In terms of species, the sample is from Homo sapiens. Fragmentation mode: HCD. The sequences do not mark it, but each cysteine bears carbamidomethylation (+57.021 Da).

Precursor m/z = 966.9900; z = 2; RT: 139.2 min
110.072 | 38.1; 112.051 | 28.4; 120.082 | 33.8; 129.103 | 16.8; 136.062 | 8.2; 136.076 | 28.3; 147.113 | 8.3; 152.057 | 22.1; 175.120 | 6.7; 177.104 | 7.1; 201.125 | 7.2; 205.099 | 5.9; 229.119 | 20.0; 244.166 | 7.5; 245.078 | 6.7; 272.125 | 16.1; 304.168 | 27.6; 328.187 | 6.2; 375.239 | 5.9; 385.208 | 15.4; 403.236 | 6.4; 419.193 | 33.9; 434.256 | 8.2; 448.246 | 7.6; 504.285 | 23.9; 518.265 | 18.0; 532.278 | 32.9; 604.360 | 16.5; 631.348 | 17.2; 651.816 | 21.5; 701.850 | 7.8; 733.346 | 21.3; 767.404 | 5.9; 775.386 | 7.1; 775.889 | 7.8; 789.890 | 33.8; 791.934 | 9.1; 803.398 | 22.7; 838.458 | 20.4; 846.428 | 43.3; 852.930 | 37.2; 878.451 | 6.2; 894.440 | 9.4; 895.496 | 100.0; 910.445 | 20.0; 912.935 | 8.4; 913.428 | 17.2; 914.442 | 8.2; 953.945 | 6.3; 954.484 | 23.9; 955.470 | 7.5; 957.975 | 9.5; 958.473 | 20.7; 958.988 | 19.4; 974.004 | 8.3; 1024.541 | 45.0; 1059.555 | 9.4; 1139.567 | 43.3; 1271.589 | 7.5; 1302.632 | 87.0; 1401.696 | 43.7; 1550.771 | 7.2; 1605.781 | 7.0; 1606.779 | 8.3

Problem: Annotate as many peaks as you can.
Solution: {"147.113": "y1 +K", "434.256": "y3 +MR", "604.360": "y5 +AV", "895.496": "y8 +PGH", "448.246": "y8^2", "1024.541": "y9 +E", "1139.567": "y10 +D", "1302.632": "y11 +Y", "651.816": "y11^2", "1401.696": "y12 +V", "1605.781": "y14 +GF", "803.398": "y14^2", "852.930": "y15^2 +V", "910.445": "y16^2 +D", "229.119": "b2 +ID", "328.187": "b3 +V", "385.208": "b4 +G", "532.278": "b5 +F", "631.348": "b6 +V", "129.103": "y1-18", "201.125": "a2", "504.285": "a5", "957.975": "p-18^2", "958.473": "p-17^2", "177.104": "int GF-28", "205.099": "int GF", "245.078": "int DE", "272.125": "int DVG", "304.168": "int VGF", "403.236": "int VGFV", "419.193": "int DVGF", "110.072": "imm. H", "120.082": "imm. F", "136.076": "imm. Y", "1606.779": "y14+i"}

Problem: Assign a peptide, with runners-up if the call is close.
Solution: IDVGFVYDEPGHAVMRK (99%)

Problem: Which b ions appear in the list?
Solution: b2, b3, b4, b5 and b6.

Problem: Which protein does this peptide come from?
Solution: Myoferlin (MYOF, Q9NZM1), residues 282 to 298.

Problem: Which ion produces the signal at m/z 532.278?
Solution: m/z 532.278 is labelled b5, which refers to the first 5 residues (IDVGF), charge 1+.

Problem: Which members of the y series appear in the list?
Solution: y1, y3, y5, y8, y9, y10, y11, y12, y14, y15 and y16.